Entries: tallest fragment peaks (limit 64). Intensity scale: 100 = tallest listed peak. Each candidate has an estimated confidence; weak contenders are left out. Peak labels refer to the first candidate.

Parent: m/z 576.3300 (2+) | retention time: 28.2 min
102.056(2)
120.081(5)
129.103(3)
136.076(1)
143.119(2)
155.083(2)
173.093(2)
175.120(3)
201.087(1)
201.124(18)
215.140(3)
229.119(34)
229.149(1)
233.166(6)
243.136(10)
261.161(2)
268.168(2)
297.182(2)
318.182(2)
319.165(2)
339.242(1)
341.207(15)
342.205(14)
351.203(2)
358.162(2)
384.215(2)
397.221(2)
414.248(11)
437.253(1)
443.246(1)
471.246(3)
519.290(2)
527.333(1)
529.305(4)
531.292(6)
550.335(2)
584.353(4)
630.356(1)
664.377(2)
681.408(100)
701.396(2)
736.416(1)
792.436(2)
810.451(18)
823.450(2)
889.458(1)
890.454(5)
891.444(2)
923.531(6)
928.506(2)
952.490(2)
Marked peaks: [(175.120, "y1+ +R"), (414.248, "y4+ +PAA"), (527.333, "y5+ +L"), (584.353, "y6+ +G"), (681.408, "y7+ +P"), (341.207, "y7++"), (810.451, "y8+ +E"), (923.531, "y9+ +L"), (229.119, "b2+ +DL"), (342.205, "b3+ +L"), (471.246, "b4+ +E"), (397.221, "y4-NH3+"), (664.377, "y7-NH3+"), (792.436, "y8-H2O+"), (201.124, "a2+"), (155.083, "internal PG"), (215.140, "internal LE-CO"), (243.136, "internal LE"), (268.168, "internal PGL"), (102.056, "Imm-E")]
Peptide candidates:
1. DLLEPGLPAAR (99%)
Molecular formula: C51H86N14O16
Calculated monoisotopic mass: 1150.6346 Da
Precursor mass error: +9.4 ppm
Intensity explained: 79%
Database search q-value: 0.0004
From protein: Oxaloacetate decarboxylase, alpha subunit (SAMN02745219_00413, A0A1M6BJ42)
Residues: 402-412
Measured neutral mass: 1150.645 Da
Peptide ends: one end was not made by the enzyme

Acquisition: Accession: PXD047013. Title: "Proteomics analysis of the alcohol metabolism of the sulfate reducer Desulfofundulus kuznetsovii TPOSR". The biological source of the sample is Desulfofundulus sp. TPOSR. Sample details: strain: TPOSR (DSM 110707); genome: GCF_011393055.1; material: cells; time: mid-exponential phase. enzyme=trypsin. Instrument: Orbitrap Exploris 480, HCD.